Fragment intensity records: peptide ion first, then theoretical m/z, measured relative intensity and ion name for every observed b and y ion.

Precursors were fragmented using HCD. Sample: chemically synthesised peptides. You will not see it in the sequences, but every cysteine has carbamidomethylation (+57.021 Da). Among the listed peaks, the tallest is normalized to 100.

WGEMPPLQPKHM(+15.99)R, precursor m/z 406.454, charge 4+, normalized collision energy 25
175.119:3 y1, 244.108:5 b2, 309.173:3 y7+++, 342.684:14 y5++, 373.151:39 b3, 373.875:22 y9+++
406.713:5 y6++, 459.213:4 y3, 463.255:16 y7++, 504.191:18 b4, 511.782:100 y8++, 560.308:46 y9++
601.244:8 b5, 625.828:1 y10++, 684.361:27 y5, 698.297:2 b6, 812.420:3 y6

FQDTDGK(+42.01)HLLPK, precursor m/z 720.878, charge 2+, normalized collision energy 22
147.113:15 y1, 244.166:98 y2, 276.134:45 b2, 357.250:20 y3, 391.161:16 b3, 583.314:23 y10++
607.236:16 b5, 607.393:6 y5, 647.344:19 y11++, 647.825:15 b11++, 834.363:5 b7, 834.520:28 y7
949.547:9 y8, 971.422:6 b8, 1050.594:14 y9, 1084.506:20 b9, 1165.621:60 y10, 1197.590:100 b10

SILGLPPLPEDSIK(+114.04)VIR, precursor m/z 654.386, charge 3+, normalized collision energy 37
175.119:8 y1, 201.123:20 b2, 288.203:2 y2, 314.207:3 b3, 371.229:10 b4, 387.271:3 y3
484.313:2 b5, 585.828:29 y9++, 629.409:6 y4, 642.370:4 y10++, 690.896:3 y11++, 739.422:100 y12++
742.493:3 y5, 829.525:14 y6, 944.552:9 y7, 1073.595:6 y8, 1170.648:53 y9, 1283.732:6 y10
1380.785:13 y11

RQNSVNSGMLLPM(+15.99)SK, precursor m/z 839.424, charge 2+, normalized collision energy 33
147.113:6 y1, 234.145:15 y2, 381.180:5 y3, 399.210:1 b3, 422.207:3 b8++, 478.233:87 y4
487.727:5 b9++, 544.269:4 b10++, 585.310:2 b5, 591.317:8 y5, 600.811:2 b11++, 649.338:1 b12++
699.353:3 b6, 704.401:1 y6, 786.385:3 b7, 843.407:8 b8, 974.447:18 b9, 1087.531:28 b10
1200.615:100 b11, 1444.703:2 b13

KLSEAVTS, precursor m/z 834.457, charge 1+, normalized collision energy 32
207.098:7 y2, 242.186:10 b2, 329.218:10 b3, 458.261:20 b4, 529.298:45 b5, 593.278:5 y6
628.366:100 b6, 729.414:37 b7

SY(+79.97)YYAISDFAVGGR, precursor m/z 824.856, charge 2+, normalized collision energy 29
175.119:5 y1, 289.162:21 y3, 331.069:54 b2, 388.230:5 y4, 459.267:9 y5, 494.132:56 b3
606.336:24 y6, 657.196:18 b4, 721.363:18 y7, 728.233:20 b5, 808.395:100 y8, 841.317:5 b6
921.479:57 y9, 992.516:73 y10, 1155.579:39 y11, 1318.643:29 y12

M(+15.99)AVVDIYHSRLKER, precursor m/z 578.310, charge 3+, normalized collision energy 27
175.119:5 y1, 219.080:24 b2, 318.148:27 b3, 394.741:1 y6++, 417.217:2 b4, 463.270:2 y7++
544.802:6 y8++, 601.344:22 y9++, 658.857:35 y10++, 708.391:100 y11++, 757.926:65 y12++, 793.444:17 y13++

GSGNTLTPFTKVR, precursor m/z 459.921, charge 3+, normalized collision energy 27
145.061:31 b2, 175.119:7 y1, 274.187:3 y2, 316.125:5 b4, 325.703:5 y5++, 374.229:100 y6++
402.282:9 y3, 417.173:4 b5, 424.753:63 y7++, 481.295:23 y8++, 503.330:24 y4, 531.819:38 y9++
588.840:16 y10++, 617.351:58 y11++, 650.398:18 y5, 660.867:2 y12++, 747.451:96 y6, 848.499:34 y7
961.583:7 y8

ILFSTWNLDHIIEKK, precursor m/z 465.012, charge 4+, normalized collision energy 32
147.113:33 y1, 227.175:68 b2, 275.208:41 y2, 374.244:14 b3, 384.242:26 y6++, 404.250:15 y3
441.756:26 y7++, 498.298:39 y8++, 517.334:32 y4, 555.319:100 y9++, 630.419:19 y5, 648.359:21 y10++
698.883:18 y11++, 742.399:24 y12++, 767.477:23 y6, 815.933:2 y13++, 882.504:30 y7, 995.588:5 y8
1109.631:9 y9

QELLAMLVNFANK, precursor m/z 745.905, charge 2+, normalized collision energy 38
147.113:15 y1, 258.108:100 b2, 261.156:50 y2, 332.193:42 y3, 371.193:79 b3, 479.261:48 y4
484.277:9 b4, 555.314:5 b5, 593.304:64 y5, 686.354:2 b6, 692.373:41 y6, 799.438:1 b7
805.457:32 y7, 936.497:33 y8, 1007.534:38 y9, 1120.618:13 y10, 1233.702:7 y11

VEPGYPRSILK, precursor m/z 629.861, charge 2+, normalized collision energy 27
147.113:3 y1, 229.118:9 b2, 260.197:1 y2, 515.806:100 y9++, 580.327:4 y10++, 713.467:5 y6
933.552:2 y8, 1030.604:19 y9, 1112.610:2 b10

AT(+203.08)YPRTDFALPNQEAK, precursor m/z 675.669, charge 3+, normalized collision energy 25
147.113:6 y1, 218.150:17 y2, 343.677:21 y6++, 347.193:5 y3, 400.219:3 y7++, 475.251:2 y4
589.294:3 y5, 670.330:2 b10++, 686.347:100 y6, 743.886:23 y13++, 799.431:9 y7, 825.418:19 y14++
870.468:3 y8, 1017.536:12 y9